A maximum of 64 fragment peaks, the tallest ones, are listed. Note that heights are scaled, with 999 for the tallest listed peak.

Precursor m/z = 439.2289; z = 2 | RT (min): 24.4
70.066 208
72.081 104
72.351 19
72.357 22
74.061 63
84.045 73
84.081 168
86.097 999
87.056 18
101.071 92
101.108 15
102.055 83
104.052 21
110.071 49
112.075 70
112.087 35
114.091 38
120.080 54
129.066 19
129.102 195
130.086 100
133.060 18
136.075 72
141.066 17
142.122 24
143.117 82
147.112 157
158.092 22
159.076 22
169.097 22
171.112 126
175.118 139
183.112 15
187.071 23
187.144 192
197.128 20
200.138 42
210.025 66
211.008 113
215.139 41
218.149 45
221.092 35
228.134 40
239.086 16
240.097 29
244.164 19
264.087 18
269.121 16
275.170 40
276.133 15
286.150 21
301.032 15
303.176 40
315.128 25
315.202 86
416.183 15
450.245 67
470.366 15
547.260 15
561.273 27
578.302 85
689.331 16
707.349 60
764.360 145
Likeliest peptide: LGEQFQR, 99%
Elemental formula: C38H60N12O12
Monoisotopic mass: 876.4454 Da
Precursor mass error: -2.4 ppm
Intensity explained: 49%
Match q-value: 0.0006
From protein: Endonuclease MutS2 (mutS, A0A0K2GA17)
Residues: 598-604
Protein's organism: Nitrospira moscoviensis
Fragment matches: y1 = 175.118, y2 = 303.176, y3 = 450.245, y4 = 578.302, y5 = 707.349, y6 = 764.360, b2 = 171.112, y1-NH3 = 158.092, y2-NH3 = 286.150, y4-NH3 = 561.273, y5-H2O = 689.331, a2 = 143.117, GE-CO internal = 159.076, GE internal = 187.071, QF internal = 276.133, GEQ internal = 315.128, imm(E-H2O) = 84.045, imm(L/I) = 86.097, imm(Q) = 101.071, imm(E) = 102.055, imm(R-NH3) = 112.087, imm(F) = 120.080

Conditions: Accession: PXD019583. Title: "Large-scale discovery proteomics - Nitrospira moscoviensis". Sample species: Nitrospira moscoviensis. Recorded for this sample: run type: fraction series; strain: M-1; genome: NZ_CP011801.1; material: cells; medium: NOB mineral salts medium with nitrite; setting: membrane bioreactor, steady state; extract: soluble protein fraction, high pH reversed-phase fractionated; fraction: high pH fraction 3. Digestion: trypsin. MS used: Q Exactive.